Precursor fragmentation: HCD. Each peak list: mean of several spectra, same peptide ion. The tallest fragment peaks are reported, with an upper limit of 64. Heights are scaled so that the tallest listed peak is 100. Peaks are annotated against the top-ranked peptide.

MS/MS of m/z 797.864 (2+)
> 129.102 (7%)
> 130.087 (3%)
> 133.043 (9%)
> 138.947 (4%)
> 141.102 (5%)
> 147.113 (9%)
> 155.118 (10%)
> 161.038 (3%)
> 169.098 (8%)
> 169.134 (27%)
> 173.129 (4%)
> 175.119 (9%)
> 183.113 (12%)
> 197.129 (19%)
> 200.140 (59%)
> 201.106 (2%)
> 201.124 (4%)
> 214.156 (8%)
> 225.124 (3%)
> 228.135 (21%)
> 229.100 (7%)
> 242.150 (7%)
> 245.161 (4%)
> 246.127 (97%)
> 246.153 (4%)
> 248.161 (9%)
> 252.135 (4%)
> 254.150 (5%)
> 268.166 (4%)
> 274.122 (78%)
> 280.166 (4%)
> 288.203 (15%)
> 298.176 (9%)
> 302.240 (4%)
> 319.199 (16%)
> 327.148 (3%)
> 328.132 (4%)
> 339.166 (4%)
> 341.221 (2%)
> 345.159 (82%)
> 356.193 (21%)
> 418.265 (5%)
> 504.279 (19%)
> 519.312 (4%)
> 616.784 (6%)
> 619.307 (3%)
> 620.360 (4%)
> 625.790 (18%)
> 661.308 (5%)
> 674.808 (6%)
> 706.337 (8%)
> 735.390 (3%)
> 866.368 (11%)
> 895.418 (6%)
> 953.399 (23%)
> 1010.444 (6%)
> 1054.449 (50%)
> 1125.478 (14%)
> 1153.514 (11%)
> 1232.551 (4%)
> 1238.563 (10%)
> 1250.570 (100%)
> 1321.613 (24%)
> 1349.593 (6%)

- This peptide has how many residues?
  A total of 14 residues.

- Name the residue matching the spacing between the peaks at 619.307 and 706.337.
  The distance between the peaks is 87.030, which fits the residue mass of serine (S), 87.032.

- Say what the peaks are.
  y1+: 175.119
y2+: 288.203
y4+: 504.279
y5+: 619.307
y6+: 706.337
y7+: 866.368
y8+: 953.399
y9+: 1054.449
y10+: 1153.514
y11+: 1250.570
y11++: 625.790
y12+: 1321.613
y12++: 661.308
b2+: 274.122
b3+: 345.159
y11-H2O+: 1232.551
y11-H2O++: 616.784
b3-H2O+: 327.148
a1+: 133.043
a2+: 246.127
internal AP-CO: 141.102
internal AP: 169.098
internal PV-CO: 169.134
internal VT-CO: 173.129
internal VT-H2O: 183.113
internal PV: 197.129
internal VT: 201.124
internal APV: 268.166
internal PVT-H2O: 280.166
internal PVT: 298.176

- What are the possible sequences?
  C[+57.0215]LAPVTSC[+57.0215]SDSEIR (secure)

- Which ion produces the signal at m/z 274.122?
  That's b2+ at m/z 274.122, in other words the first 2 residues (CL), charge 1+.

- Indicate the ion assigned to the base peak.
  The peak at m/z 1250.570 belongs to y11+, i.e. the last 11 residues (PVTSCSDSEIR), charge 1+.